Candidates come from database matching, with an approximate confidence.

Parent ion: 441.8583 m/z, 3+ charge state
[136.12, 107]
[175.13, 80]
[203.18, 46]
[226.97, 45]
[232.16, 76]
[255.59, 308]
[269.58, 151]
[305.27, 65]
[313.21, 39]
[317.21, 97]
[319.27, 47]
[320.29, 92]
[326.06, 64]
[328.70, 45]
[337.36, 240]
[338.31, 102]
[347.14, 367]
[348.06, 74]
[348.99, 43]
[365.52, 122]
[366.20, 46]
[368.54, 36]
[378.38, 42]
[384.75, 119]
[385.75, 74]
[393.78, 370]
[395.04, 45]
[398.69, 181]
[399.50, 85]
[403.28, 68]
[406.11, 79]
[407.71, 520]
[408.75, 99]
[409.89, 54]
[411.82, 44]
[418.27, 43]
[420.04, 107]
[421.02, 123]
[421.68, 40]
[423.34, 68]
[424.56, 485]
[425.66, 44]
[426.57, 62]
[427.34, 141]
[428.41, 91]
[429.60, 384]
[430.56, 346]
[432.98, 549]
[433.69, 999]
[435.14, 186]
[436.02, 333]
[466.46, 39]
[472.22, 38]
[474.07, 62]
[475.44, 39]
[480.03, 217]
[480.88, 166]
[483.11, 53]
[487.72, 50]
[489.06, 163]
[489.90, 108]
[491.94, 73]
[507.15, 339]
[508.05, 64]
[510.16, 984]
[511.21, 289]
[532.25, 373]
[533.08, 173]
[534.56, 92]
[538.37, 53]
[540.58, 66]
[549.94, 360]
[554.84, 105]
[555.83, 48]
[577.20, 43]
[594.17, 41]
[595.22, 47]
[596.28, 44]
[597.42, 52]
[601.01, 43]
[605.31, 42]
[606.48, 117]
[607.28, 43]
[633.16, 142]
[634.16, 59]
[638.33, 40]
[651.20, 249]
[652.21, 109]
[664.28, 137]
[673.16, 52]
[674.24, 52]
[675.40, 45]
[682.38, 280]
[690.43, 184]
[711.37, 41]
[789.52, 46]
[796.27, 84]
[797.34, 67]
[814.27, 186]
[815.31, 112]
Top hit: TNFSGSGYYDGR, probability 0.99
Formula: C57H78N16O21 | Calculated mass: 1322.5527 Da | Precursor error: +0.2 ppm | Taxon: Ceratopteris richardii | Observed mass: 1322.553 Da
Fragment ions:
175.13,y1
232.16,y2
347.14,y3
510.16,y4
255.59,y4^2
673.16,y5
365.52,y6^2
554.84,y10^2
507.15,b5
594.17,b6
651.20,b7
814.27,b8
407.71,b8^2
633.16,b7-18
317.21,b7-18^2
796.27,b8-18
398.69,b8-18^2
489.06,b9^2 or b5-18
436.02,prec-18^3
136.12,imm. Y
508.05,b5 iso1
511.21,y4 iso1
652.21,b7 iso1
815.31,b8 iso1

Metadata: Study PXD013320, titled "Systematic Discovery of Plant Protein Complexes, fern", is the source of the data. In terms of species, the sample is from Ceratopteris richardii. Sample conditions: run type: fraction series; material: frond extract; extract: native extract, size exclusion chromatography. The proteins had been digested by trypsin. Spectra were acquired on Orbitrap Fusion. MS2 resolution: low (0.5 m/z tolerance).